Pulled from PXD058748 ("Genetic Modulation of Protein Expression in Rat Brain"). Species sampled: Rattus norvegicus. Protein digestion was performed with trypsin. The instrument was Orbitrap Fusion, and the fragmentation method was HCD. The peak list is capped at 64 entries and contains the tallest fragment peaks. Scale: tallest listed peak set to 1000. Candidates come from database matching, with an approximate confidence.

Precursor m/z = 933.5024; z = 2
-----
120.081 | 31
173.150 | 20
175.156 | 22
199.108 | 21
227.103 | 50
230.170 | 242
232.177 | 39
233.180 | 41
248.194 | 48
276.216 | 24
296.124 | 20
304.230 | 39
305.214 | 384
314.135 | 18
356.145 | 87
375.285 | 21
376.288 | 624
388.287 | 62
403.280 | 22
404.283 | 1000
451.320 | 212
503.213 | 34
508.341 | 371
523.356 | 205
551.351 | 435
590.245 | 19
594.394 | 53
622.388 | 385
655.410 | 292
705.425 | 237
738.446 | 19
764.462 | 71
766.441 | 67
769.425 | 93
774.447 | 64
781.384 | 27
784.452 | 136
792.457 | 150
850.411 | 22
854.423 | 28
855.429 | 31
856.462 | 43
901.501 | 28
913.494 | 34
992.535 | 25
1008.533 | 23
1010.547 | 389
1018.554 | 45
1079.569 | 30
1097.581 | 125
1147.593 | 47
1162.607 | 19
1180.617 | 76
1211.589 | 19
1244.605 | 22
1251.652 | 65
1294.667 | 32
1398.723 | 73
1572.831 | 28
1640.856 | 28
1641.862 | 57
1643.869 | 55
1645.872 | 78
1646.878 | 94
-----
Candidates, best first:
#1 [TMTpro]-VFAM[Oxidation]SPEEFGK[TMTpro]	0.99
Modifications: a TMTpro tag on the N-terminus, oxidation on M4 and a TMTpro tag on K11; Calculated monoisotopic mass: 1864.9890 Da; Mass error: +0.7 ppm; Source protein: Dematin actin binding protein (Dmtn, A0A8I6AT61); Species: Rattus norvegicus; Measured neutral mass: 1864.990 Da; Order taken from the database: none
Annotated peaks: 120.081: immonium F, 199.108: internal-PE-28, 227.103: internal-PE, 296.124: internal-SPE-18, 305.214: whole tag, 314.135: internal-SPE, 356.145: internal-PEE, 376.288: a1, 404.283: b1, 451.320: y1, 503.213: internal-PEEF, 508.341: y2, 523.356: a2, 551.351: b2, 594.394: a3, 622.388: b3, 655.410: y3, 705.425: b4-64, 766.441: y4-18, 769.425: b4, 784.452: y4, 792.457: b5-64, 856.462: b5, 901.501: prec-64^2, 913.494: y5, 992.535: y6-18, 1010.547: y6, 1018.554: b7-64, 1079.569: y7-18, 1097.581: y7, 1147.593: b8-64, 1180.617: y8-64, 1211.589: b8, 1244.605: y8, 1251.652: y9-64, 1294.667: b9-64, 1398.723: y10-64